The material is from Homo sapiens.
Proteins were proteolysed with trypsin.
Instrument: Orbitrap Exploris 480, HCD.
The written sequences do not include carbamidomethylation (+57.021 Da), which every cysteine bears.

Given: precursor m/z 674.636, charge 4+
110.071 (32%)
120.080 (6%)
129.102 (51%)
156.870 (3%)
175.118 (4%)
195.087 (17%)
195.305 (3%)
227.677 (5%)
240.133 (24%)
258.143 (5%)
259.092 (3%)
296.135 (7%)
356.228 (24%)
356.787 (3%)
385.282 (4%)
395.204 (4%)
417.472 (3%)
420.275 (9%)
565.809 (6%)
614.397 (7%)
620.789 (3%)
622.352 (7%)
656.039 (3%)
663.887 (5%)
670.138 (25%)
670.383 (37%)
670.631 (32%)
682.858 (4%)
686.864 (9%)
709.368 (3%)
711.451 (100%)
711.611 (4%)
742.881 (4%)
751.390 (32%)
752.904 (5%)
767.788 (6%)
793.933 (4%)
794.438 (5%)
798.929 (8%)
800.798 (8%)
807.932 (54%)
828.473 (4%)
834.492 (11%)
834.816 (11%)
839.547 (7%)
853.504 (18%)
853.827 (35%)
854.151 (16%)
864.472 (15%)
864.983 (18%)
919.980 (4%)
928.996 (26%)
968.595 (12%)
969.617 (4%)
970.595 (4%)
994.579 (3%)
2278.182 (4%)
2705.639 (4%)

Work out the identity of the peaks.
175.118: y1
614.397: y6
711.451: y7
356.228: y7^2
839.547: y8
420.275: y8^2
968.595: y9
767.788: y21^3
800.798: y22^3
834.492: y23^3
853.504: y24^3
195.087: b2
296.135: b3
395.204: b4
709.368: b7
565.809: b11^2
622.352: b12^2
686.864: b13^2
751.390: b14^2
807.932: b15^2
864.472: b16^2
928.996: b17^2
742.881: b14-NH3^2
798.929: b15-H2O^2
919.980: b17-H2O^2
670.138: prec-H2O^4
670.383: prec-NH3^4
240.133: int EK-H2O
258.143: int EK
259.092: int EE
110.071: immonium H
670.631: prec-NH3^4 13C

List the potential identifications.
HGTVASRPPVQIEELIEKPGGIIVR - 99%

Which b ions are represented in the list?
b2, b3, b4, b7, b11, b12, b13, b14, b15, b16 and b17.

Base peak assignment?
That peak, m/z 711.451, is y7: the last 7 residues (PGGIIVR), charge 1+.